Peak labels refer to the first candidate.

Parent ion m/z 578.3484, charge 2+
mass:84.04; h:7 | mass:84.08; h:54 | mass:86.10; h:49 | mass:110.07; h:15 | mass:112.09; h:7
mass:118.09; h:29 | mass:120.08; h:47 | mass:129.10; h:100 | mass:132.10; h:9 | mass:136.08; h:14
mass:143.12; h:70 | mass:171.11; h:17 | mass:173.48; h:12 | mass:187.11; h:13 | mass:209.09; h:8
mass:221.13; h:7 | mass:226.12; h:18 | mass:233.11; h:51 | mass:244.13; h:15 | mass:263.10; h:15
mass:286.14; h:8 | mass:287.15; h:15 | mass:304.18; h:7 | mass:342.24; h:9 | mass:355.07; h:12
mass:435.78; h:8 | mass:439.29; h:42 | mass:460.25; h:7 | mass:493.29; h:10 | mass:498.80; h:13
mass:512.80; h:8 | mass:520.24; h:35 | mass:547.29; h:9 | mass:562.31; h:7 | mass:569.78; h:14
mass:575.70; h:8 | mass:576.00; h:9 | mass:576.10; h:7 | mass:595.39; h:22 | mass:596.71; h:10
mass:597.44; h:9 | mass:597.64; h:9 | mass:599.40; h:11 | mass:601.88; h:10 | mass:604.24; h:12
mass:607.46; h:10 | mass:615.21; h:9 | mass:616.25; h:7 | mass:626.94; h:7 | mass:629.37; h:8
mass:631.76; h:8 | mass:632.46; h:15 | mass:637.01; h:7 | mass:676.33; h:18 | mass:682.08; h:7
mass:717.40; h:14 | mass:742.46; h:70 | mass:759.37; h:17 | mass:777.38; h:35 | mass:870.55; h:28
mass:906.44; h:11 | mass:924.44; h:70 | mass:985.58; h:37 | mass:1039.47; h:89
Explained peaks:
132.10	y1 +L
342.24	y3 +PL
439.29	y4 +P
595.39	y5 +R
742.46	y6 +F
870.55	y7 +K
435.78	y7^2
985.58	y8 +D
493.29	y8^2
171.11	b2 +GL
286.14	b3 +D
717.40	b6 +KFR
512.80	b9^2 +PPL
143.12	a2
84.08	imm. K-NH3
86.10	imm. L/I
112.09	imm. R-NH3
120.08	imm. F
Likeliest peptide: GLDKFRPPLL
P(correct): 99%
Theoretical neutral mass: 1154.6812 Da; Precursor mass error: +0.9 ppm; Intensity explained: 38%; Bond coverage: 7 of 9; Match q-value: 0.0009; Protein match: WD repeat-containing protein 7 (WDR7, Q9Y4E6); Location: 1000-1009; Observed mass: 1154.682 Da; Residues whose order the peaks leave open: G1-L2, P8-L9

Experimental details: Source organism: Homo sapiens. HLA-I complexes from SK-N-MC/HLA-A*02:01 cells were immunoprecipitated (bb7.2 then w6/32) and acid-eluted. Peptides were fractionated on monolithic C18 RP-HPLC into pools, then analysed label-free on an Orbitrap Fusion. Conditions of this sample: run type: fraction series; strain: SK-N-MC expressing HLA-A*02:01; material: cells; health: Ewing sarcoma; treatment: interferon gamma; dose: 100 IU/mL; time: 24 h; extract: HLA class I peptides (bb7.2 immunoprecipitation); fraction: 7. A protease was not used on the sample before the peptides were measured. Mass spectrometer Orbitrap Fusion, fragmentation HCD.